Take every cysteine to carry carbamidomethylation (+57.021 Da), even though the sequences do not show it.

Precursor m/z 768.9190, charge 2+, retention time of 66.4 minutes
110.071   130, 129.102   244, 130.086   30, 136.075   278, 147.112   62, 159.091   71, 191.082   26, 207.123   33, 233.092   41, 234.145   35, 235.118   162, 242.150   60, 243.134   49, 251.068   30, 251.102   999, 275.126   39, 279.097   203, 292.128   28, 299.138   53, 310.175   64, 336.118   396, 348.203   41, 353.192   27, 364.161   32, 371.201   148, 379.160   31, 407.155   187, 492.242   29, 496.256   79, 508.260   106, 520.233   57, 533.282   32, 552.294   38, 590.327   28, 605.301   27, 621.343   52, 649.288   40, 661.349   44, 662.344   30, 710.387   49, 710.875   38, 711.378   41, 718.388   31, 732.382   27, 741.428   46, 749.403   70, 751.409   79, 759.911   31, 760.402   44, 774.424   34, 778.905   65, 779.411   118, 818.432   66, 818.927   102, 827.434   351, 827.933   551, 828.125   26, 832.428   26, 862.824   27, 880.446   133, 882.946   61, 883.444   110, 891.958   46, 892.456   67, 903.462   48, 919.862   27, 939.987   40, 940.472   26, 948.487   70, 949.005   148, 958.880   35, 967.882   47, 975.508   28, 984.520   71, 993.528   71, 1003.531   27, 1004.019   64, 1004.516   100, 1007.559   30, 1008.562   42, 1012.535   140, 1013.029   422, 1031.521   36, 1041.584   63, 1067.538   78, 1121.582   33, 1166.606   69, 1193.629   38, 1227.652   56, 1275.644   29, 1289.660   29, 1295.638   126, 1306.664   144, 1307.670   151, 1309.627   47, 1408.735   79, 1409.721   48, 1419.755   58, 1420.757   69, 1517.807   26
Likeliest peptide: KLEVDEITLWYK
Reliability: highly likely
Modified residues: none
Formula: C73H113N15O21
Calculated mass: 1535.8235 Da
Matched intensity: 16%
Cleavages seen: 8 of 11
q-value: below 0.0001
Observed mass: 1535.823 Da
Interpreted peaks: y1-H2O = 129.102 | y1-NH3 = 130.086 | imm(Y) = 136.075 | y1 = 147.112 | imm(W) = 159.091 | y2 = 310.175 | y3 = 496.256 | y5 = 710.387 | prec-H2O²⁺ = 759.911 | prec-NH3²⁺ = 760.402 | b9 = 1041.584 | y8 = 1067.538 | y9 = 1166.606 | b10 = 1227.652 | y10 = 1295.638 | y11 = 1408.735

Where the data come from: Taxon: Homo sapiens. Sample conditions: material: colon biopsy tissue; clinical group: severe ulcerative colitis; treatment: none (no infliximab history). Digestion enzyme: trypsin. Instrument = Orbitrap Exploris 480; fragmentation = HCD.